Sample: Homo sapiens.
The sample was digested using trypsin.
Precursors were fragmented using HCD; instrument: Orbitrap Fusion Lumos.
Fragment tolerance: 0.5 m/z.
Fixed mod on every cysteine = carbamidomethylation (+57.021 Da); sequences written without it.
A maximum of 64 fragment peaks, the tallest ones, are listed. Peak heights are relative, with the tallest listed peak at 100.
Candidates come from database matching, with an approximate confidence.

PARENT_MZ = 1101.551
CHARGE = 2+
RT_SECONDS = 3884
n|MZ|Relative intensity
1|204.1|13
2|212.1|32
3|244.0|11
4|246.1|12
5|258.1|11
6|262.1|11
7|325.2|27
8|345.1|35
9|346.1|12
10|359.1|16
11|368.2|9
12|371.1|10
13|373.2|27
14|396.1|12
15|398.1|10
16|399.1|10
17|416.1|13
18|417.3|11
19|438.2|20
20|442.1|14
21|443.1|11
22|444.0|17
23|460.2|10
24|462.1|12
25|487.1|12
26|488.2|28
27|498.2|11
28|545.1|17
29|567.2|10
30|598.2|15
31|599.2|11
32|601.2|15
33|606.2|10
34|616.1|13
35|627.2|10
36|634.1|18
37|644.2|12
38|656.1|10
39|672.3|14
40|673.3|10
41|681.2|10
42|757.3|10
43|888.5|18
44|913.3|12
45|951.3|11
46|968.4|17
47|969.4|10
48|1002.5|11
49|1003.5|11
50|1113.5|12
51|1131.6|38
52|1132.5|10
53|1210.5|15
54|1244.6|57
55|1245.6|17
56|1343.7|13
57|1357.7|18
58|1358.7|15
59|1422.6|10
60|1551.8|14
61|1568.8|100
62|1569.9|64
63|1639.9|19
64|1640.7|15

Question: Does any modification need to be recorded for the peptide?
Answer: Modifications to report: none.

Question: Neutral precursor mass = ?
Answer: M = (m/z − 1.00728) × 2 = 2201.087 Da.

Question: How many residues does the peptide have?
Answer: It contains 21 residues.

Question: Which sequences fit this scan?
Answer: GDEGGFAPNILENSEALELVK, 99%

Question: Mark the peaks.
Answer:
y2	246.1
y3 or b4	359.1
b5-H2O	398.1
b5	416.1
y4	488.2
b6-H2O	545.1
y5	601.2
a7	606.2
b7-H2O	616.1
b7	634.1
y6	672.3
y8	888.5
y9	1002.5
y10-H2O	1113.5
y10	1131.6
y10 isotope	1132.5
y11	1244.6
y11 isotope	1245.6
y12	1357.7
y12 isotope	1358.7
y14-NH3	1551.8
y14	1568.8
y14 isotope	1569.9
y15	1639.9
y15 isotope	1640.7

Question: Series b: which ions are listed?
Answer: b5 and b7.

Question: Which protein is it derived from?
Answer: Gamma-enolase (ENO2, P09104), residues 208 to 228.

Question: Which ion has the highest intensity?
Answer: m/z 1568.8 is identified as y14, representing the last 14 residues (PNILENSEALELVK), charge 1+.

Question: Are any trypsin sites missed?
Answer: None present.